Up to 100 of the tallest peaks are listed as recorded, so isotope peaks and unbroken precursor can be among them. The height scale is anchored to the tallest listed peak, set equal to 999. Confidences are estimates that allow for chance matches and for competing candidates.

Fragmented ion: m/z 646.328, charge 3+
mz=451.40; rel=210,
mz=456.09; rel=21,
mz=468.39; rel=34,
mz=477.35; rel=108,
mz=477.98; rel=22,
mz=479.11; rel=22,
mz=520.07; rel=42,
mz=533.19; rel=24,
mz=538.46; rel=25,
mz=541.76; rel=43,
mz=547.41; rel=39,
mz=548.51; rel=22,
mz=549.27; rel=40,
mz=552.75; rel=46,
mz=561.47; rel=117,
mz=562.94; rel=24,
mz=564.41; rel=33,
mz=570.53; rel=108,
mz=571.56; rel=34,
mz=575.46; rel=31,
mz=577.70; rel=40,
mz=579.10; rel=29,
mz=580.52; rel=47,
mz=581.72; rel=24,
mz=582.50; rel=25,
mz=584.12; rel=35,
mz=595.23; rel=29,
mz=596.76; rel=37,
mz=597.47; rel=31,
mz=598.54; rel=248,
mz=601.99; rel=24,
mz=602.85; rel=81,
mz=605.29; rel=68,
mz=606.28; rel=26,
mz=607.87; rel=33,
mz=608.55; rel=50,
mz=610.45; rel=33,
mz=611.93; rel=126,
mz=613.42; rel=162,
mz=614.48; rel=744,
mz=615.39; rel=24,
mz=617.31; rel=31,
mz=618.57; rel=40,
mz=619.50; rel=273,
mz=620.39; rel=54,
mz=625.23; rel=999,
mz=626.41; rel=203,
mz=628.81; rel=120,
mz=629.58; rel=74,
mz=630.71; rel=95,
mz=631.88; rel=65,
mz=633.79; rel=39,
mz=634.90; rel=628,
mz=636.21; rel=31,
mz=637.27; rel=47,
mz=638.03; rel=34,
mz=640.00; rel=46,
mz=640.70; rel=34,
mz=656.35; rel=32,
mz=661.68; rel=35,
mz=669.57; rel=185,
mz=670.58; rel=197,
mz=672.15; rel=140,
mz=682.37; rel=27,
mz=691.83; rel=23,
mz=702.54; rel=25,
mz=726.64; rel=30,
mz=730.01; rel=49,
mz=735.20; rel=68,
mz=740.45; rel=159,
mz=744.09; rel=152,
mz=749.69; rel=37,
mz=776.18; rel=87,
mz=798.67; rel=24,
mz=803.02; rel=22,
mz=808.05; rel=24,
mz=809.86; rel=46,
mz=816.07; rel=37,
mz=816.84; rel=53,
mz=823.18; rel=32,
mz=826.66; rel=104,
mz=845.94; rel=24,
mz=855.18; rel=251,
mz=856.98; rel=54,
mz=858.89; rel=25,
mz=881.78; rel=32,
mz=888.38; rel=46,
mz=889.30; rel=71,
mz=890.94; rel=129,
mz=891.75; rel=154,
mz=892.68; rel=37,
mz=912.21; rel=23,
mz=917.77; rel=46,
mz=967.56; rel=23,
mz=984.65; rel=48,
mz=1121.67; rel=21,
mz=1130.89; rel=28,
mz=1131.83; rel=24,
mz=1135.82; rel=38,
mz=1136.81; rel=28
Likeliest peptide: NNGTAHFLEHM[+15.9949]AFK[+304.2071]
Match confidence: very strong, 98%
Runners-up: nothing close
Modified residues: oxidation on M11 and a TMTpro tag on K14; Cleavages seen: 10 of 13; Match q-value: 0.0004; Species: Homo sapiens
Fragment assignments: 451.40 y1, 477.35 y5^2, 561.47 b10^2, 570.53 y12^3, 598.54 y2 or y7^2, 634.90 b11^2, 669.57 y3, 670.58 b12^2, 672.15 y8^2, 740.45 y9^2, 744.09 b13^2, 776.18 y10^2, 826.66 y11^2, 855.18 y12^2, 1121.67 b10

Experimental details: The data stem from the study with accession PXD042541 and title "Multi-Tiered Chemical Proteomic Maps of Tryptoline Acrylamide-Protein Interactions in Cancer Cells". In terms of species, the sample is from Homo sapiens. Experimental condition: strain: Ramos; material: cells. The proteins underwent trypsin digestion. Dissociation method: CID. Fragments were measured at unit resolution, so match them within 0.5 m/z.